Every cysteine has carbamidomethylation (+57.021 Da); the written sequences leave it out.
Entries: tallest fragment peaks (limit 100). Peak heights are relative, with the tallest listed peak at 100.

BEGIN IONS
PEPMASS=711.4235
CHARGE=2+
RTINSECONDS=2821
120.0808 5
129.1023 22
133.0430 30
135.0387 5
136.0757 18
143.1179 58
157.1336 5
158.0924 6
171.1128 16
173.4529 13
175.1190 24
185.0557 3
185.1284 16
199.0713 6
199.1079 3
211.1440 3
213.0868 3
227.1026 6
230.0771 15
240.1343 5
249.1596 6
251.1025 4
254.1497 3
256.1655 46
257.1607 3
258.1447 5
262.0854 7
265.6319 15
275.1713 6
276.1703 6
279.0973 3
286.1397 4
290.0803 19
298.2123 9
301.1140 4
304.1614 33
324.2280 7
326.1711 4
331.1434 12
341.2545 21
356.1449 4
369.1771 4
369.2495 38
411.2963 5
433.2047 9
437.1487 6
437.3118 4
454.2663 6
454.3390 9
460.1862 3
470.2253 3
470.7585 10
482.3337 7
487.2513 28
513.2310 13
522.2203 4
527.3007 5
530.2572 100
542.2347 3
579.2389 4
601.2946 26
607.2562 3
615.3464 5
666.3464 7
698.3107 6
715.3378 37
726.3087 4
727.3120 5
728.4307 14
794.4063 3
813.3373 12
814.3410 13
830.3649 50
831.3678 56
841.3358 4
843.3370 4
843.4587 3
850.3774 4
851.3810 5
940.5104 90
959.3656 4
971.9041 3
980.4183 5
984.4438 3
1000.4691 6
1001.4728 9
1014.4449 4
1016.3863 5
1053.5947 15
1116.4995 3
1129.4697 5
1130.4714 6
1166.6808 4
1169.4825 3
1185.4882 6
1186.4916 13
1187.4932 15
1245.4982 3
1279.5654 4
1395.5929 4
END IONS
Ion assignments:
| m/z | ion |
|---|---|
| 129.1023 | y1-H2O |
| 157.1336 | a2 |
| 185.1284 | b2 |
| 256.1655 | b3 |
| 257.1607 | y2-H2O |
| 258.1447 | y2-NH3 |
| 275.1713 | y2 |
| 298.2123 | internal ALL |
| 324.2280 | internal LLP |
| 326.1711 | internal LPD |
| 341.2545 | a4 |
| 369.2495 | b4 |
| 454.2663 | internal PDIK |
| 454.3390 | a5 |
| 470.2253 | y4-NH3 |
| 470.7585 | y8 2+ |
| 482.3337 | b5 |
| 487.2513 | y4 |
| 527.3007 | y9 2+ |
| 615.3464 | y5 |
| 666.3464 | internal PDIKPD |
| 728.4307 | y6 |
| 843.4587 | y7 |
| 940.5104 | y8 |
| 1053.5947 | y9 |
| 1166.6808 | y10 |
Suggested sequence: LAALLPDIKPDQK (0.99)
Modifications: none
Chemical formula: C65H112N16O19
Calculated mass: 1420.8290 Da
Share of listed intensity explained: 32%
Cleavages seen: 9 of 12
From protein: Rhodanese domain-containing protein (SMUL_0902, A0AA86AL17)
Stretches of unproven order: L1-A2, P10-D11, Q12-K13
Probable second peptide in the scan: GLCEFKDYDGIDNAPEER (3+, m/z 709.98): b2 171.1128, y1 175.1190, y2 304.1614, b3 331.1434, y3 433.2047, b4 460.1862, y4 530.2572, y5 601.2946, b5 607.2562, y6 715.3378, y7 830.3649, b7 850.3774, y9 1000.4691, b10 1185.4882

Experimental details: The study covers Sulfurospirillum multivorans and Sulfurospirillum cavolei NBRC 109482. Sample details: material: cells; extract: crude extract, short SDS gel cleanup. Cleaved with trypsin. MS instrument: Orbitrap Fusion | fragmentation: HCD.